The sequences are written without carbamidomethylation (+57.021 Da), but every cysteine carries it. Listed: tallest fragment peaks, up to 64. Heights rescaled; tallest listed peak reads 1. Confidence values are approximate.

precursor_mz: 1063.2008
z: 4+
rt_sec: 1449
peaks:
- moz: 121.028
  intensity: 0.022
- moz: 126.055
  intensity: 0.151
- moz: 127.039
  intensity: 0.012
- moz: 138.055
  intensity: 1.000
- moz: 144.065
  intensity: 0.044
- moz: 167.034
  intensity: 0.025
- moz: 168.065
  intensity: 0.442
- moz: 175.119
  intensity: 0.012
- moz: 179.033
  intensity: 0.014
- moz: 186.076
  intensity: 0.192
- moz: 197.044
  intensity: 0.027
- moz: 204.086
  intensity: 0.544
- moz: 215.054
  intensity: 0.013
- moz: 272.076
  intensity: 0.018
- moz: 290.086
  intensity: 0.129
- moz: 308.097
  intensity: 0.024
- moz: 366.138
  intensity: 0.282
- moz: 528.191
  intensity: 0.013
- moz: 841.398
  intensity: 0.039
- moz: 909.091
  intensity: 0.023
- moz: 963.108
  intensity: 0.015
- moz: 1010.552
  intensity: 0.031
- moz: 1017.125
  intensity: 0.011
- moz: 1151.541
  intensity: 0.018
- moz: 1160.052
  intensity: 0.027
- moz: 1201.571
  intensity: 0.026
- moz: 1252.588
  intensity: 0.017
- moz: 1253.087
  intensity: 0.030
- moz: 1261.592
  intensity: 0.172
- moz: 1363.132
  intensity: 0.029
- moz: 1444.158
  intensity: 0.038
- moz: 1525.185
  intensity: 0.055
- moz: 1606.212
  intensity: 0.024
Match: no confident match

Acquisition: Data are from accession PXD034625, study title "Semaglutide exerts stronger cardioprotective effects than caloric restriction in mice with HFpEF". The specimen is from Mus musculus. Recorded for this sample: material: blood plasma. Protease for the digest: trypsin. Ion dissociation was performed by HCD.